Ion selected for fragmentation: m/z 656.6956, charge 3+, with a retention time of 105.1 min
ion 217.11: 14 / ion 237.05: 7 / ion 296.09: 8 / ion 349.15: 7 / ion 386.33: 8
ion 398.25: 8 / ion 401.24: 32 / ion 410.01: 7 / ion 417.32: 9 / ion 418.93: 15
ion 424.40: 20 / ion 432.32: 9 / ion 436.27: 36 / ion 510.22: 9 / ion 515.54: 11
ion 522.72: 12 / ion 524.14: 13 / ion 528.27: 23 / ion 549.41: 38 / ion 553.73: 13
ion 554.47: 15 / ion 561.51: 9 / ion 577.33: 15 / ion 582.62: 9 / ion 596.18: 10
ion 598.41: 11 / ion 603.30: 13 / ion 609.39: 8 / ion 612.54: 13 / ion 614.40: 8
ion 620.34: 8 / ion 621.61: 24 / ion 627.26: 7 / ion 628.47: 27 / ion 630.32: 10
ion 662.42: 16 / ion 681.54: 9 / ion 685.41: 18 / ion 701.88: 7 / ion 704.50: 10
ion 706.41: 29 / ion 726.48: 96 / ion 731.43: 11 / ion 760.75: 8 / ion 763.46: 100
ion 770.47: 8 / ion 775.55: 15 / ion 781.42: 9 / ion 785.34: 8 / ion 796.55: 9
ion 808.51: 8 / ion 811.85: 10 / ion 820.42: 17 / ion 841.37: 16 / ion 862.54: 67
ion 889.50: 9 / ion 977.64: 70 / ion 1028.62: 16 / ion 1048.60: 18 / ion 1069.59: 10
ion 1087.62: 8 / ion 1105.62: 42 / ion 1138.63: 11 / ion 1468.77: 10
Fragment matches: 349.15 -> y3+ | 436.27 -> y4+ | 549.41 -> y5+ | 662.42 -> y6+ | 763.46 -> y7+ | 862.54 -> y8+ | 977.64 -> y9+ | 1048.60 -> y10+ | 1105.62 -> y11+ | 401.24 -> b3+ | 726.48 -> b6+ | 603.30 -> b11++ | 1087.62 -> y11-H2O+ | 775.55 -> y15-H2O++ | 217.11 -> a2+ | 553.73 -> b10++ or y11++
Putative IDs:
#1 IMRPLDHGADVTLISTTK, probability 99%
Modified residues: none
Calculated mass: 1967.0510 Da
Error: +7.1 ppm
Share of listed intensity explained: 51%
Bonds covered: 11 of 17
Cleavage: one end was not made by the enzyme
Residues whose order the peaks leave open: I1-R3, P4-D6, T16-K18

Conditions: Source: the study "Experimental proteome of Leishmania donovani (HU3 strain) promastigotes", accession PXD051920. Sample from Leishmania donovani. Experimental condition: strain: HU3; material: promastigote cells; time: mid-logarithmic growth phase; medium: RPMI with 10% fetal bovine serum and hemin. Peptides were generated by digestion with trypsin. Data acquired on LTQ Orbitrap Velos. The fragment scans are low resolution (about ±0.5 m/z).